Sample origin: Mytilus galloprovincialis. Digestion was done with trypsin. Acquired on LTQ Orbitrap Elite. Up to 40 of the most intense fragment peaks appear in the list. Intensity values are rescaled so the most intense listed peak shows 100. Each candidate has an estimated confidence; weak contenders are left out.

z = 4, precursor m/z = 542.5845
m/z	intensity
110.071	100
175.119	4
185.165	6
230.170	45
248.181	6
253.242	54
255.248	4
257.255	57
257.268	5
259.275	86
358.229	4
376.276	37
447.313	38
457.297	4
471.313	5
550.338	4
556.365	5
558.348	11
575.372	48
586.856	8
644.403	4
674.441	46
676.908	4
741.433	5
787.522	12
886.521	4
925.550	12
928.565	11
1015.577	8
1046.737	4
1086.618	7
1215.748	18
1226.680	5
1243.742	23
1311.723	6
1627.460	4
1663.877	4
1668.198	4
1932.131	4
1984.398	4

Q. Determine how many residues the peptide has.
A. 13 amino acid residues.

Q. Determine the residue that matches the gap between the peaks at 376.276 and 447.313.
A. Delta = 71.037; match: alanine (A) (residue mass 71.037).

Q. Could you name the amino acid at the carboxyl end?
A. K = lysine.

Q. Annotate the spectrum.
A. {"376.276": "y1 +K(tmt)", "447.313": "y2 +A", "575.372": "y3 +Q", "674.441": "y4 +V", "787.522": "y5 +L", "358.229": "b1 +(tmt)-Q", "471.313": "b2 +L", "586.856": "b6^2", "1243.742": "b7 +A", "558.348": "y3-17", "1215.748": "a7", "110.071": "H immonium", "230.170": "tag ion"}

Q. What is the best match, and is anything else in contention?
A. (tmt)-QLTK(tmt)ENAHLVQAK(tmt)
Assignment confidence: firm
Not ruled out: none

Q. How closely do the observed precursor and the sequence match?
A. The theoretical m/z is 542.5846, which gives an error of -0.2 ppm.

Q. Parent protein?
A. glutamate dehydrogenase [NAD(P)(+)] (MGAL_10B037537, A0A8B6DR79), residues 371 to 383.